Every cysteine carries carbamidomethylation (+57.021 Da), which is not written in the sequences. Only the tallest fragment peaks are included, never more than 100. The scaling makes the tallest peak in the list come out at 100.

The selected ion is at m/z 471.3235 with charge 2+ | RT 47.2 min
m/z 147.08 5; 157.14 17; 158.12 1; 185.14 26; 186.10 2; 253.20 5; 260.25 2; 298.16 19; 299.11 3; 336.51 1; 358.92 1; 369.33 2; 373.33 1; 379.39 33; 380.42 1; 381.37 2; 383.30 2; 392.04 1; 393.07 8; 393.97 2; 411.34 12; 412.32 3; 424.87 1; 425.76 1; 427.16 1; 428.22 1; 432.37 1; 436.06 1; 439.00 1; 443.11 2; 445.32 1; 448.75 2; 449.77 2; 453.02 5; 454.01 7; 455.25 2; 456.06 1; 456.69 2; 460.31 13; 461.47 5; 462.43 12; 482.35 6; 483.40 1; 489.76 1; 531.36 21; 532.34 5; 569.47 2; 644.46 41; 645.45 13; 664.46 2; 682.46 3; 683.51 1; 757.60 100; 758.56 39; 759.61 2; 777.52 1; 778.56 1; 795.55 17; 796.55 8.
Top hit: AIIIASLIK
Estimated probability: 99%
Could also be: none found
Modifications: none
Formula: C45H84N10O11
Error: +0.4 ppm
Intensity explained: 85%
Backbone bonds with an ion: 6 of 8
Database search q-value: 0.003
Stretches of unproven order: A1-I2, S6-L7
Peaks accounted for: 147.08 y1, 157.14 a2, 185.14 b2, 260.25 y2, 298.16 b3, 379.39 y7(2+), 383.30 a4, 411.34 b4, 412.32 b4 13C, 460.31 y4, 461.47 y4 13C, 462.43 prec-18(2+), 482.35 b5, 483.40 b5 13C, 531.36 y5, 532.34 y5 13C, 644.46 y6, 645.45 y6 13C, 682.46 b7, 683.51 b7 13C, 757.60 y7, 758.56 y7 13C, 795.55 b8, 796.55 b8 13C

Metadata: Spectra were recorded on Orbitrap Fusion ETD using CID fragmentation. Low-resolution MS/MS; allow 0.5 m/z on fragment masses. No biological sample was used; the peptides were synthesised.